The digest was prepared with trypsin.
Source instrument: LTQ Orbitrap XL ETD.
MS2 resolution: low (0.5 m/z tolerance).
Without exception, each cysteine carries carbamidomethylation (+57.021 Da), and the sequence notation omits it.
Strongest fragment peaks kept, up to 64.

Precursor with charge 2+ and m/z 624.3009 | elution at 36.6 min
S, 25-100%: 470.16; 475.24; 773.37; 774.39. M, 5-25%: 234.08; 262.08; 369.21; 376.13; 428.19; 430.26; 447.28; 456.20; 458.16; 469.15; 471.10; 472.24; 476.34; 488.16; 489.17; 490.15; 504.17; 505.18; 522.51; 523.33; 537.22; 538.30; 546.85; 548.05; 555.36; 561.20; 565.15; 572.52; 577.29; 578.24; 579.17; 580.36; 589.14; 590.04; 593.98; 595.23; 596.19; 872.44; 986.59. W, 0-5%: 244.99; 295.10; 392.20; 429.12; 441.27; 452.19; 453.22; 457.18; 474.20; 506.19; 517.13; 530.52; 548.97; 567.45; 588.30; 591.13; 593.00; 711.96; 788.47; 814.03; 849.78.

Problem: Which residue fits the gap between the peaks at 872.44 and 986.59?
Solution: The difference is 114.15, which corresponds to asparagine (N), residue mass 114.04.

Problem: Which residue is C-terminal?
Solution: R, arginine.

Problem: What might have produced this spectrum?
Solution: NFNVPVGQCGR
Match probability: 99%
Lower-ranked matches: none found

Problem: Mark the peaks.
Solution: 773.37 is y7+, 475.24 is b4+, 774.39 is y7+ isotope, 376.13 is b3+, 262.08 is b2+, 577.29 is y5+, 447.28 is a4+, 986.59 is y9+, 872.44 is y8+, 476.34 is b4+ isotope, 234.08 is a2+, 555.36 is b5-NH3+, 458.16 is b4-NH3+, 392.20 is y3+

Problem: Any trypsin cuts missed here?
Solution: It has none.

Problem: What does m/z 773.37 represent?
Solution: Peak m/z 773.37 -> y7+: the last 7 residues (PVGQCGR), charge 1+.